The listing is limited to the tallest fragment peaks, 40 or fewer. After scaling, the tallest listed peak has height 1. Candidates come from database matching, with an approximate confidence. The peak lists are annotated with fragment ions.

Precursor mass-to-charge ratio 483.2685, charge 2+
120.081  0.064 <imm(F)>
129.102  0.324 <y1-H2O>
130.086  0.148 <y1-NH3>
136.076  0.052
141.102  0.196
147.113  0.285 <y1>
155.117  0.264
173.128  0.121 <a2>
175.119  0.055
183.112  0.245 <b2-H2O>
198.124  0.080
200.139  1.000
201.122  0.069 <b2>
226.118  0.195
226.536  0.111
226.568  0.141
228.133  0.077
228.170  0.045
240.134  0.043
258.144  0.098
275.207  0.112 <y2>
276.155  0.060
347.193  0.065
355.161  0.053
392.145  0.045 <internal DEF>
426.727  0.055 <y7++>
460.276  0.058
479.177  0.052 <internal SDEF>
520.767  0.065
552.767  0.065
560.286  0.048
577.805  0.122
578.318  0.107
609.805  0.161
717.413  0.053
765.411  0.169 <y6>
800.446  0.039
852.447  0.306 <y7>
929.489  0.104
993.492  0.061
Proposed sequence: LSDEFVKK (confident)
Share of listed intensity explained: 37%; Protein's organism: Fervidobacterium pennivorans; Precursor neutral mass: 964.522 Da
Apparently also in the isolation window: NIPQEM[+15.9949]KELAEK [z=3] - 228.13: b2 | 276.16: y2 | 347.19: y3 | 460.28: y4 | 717.41: y6 | 993.49: y8

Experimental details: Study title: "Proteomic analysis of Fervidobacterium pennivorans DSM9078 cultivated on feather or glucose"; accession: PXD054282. Taxonomy: Fervidobacterium pennivorans DSM 9078. Sample conditions: strain: DSM 9078; genome: CP003260. The digesting enzyme was trypsin. Run on Orbitrap Exploris 480.